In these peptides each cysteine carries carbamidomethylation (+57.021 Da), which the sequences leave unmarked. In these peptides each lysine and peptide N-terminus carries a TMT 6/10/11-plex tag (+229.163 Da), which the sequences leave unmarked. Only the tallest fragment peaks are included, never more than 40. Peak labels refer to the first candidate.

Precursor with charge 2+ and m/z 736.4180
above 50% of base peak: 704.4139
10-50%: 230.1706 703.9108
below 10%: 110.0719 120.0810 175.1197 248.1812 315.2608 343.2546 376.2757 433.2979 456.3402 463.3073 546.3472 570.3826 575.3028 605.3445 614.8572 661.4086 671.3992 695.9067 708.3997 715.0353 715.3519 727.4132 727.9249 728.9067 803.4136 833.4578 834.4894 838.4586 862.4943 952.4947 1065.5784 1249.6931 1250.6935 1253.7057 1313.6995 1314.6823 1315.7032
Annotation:
y1	376.2757
y2	463.3073
b1	343.2546
b2	456.3402
b3	570.3826
b5	862.4943
y3-64	546.3472
y6-64	952.4947
y7-64	1065.5784
a1	315.2608
a5	834.4894
parent-64^2	704.4139
parent-18^2	727.4132
tag ion	230.1706
Candidate: LINYEM(+15.99)SK
Posterior probability: 0.90
Elemental formula: C60[13C]8H112N12[15N]2O19S
Precursor mass error: +3.8 ppm
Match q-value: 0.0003
Neutral mass: 1470.821 Da
Order not fixed by the main ion series: Y4-E5

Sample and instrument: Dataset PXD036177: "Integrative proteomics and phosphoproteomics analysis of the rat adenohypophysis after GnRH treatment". Species sampled: Rattus norvegicus. The protease used was trypsin. The fragmentation method was HCD, and the measurements were made on Q Exactive HF.